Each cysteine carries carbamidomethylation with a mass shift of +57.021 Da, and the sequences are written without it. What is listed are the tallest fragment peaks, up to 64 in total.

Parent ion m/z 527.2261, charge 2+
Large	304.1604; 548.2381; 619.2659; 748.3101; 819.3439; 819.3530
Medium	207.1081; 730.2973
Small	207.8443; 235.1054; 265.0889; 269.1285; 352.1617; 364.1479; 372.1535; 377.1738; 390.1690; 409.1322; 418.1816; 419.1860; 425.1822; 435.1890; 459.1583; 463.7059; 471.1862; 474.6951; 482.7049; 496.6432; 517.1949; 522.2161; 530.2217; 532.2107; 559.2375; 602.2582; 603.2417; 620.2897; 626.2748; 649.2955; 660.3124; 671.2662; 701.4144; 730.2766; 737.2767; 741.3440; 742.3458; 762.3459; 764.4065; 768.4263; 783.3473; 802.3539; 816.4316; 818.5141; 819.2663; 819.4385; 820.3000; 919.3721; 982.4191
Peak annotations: y2 +ER at 304.1604, y3 +D at 419.1860, y4 +E at 548.2381, y5 +A at 619.2659, y6 +E at 748.3101, y7 +A at 819.3439, y8 +Y at 982.4191, b2 +AY at 235.1054, b4 +AE at 435.1890, y4-H2O at 530.2217, y6-H2O at 730.2973, y8-H2O²⁺ at 482.7049, YAE internal at 364.1479
Potential peptides: {"AYAEAEDER": 0.99}
Mods: none
Formula: C43H64N12O19
Matched intensity: 57%
Bond coverage: 7 of 8

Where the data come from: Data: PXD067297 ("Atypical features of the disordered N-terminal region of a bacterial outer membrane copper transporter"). The sample under study is from Caulobacter vibrioides NA1000. Conditions of this sample: strain: NA1000; medium: PYE. Protease: trypsin. Spectra were acquired on timsTOF Pro.